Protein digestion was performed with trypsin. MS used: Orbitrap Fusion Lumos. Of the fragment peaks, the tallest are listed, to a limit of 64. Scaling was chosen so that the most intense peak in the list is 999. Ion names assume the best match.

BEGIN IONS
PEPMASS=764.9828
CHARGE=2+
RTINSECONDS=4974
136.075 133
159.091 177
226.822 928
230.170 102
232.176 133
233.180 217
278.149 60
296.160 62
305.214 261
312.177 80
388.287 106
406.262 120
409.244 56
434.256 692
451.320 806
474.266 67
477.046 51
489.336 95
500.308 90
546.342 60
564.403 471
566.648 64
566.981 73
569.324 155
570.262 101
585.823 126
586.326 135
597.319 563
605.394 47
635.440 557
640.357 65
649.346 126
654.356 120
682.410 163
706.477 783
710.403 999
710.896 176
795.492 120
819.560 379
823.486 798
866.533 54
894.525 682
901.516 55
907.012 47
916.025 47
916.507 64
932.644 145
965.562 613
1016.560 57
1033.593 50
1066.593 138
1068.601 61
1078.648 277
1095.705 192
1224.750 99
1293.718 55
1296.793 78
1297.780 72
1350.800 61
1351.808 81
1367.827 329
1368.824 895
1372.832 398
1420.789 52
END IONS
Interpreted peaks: 451.320 is y1, 564.403 is y2, 635.440 is y3, 706.477 is y4, 819.560 is y5, 932.644 is y6, 1095.705 is y7, 434.256 is b1, 597.319 is b2, 710.403 is b3, 823.486 is b4, 894.525 is b5, 965.562 is b6, 1078.648 is b7, 406.262 is a1, 569.324 is a2, 682.410 is a3, 795.492 is a4, 866.533 is a5, 136.075 is immonium Y, 305.214 is tag ion
Putative peptide: (+304.21)-EYLIAALK(+304.21) (99%)
Mods: a TMTpro tag on the N-terminus and a TMTpro tag on K8 | Calculated mass: 1527.9522 Da | Precursor mass error: -0.7 ppm | Intensity explained: 60% | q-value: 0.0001 | Neutral mass: 1527.951 Da | Order taken from the database: none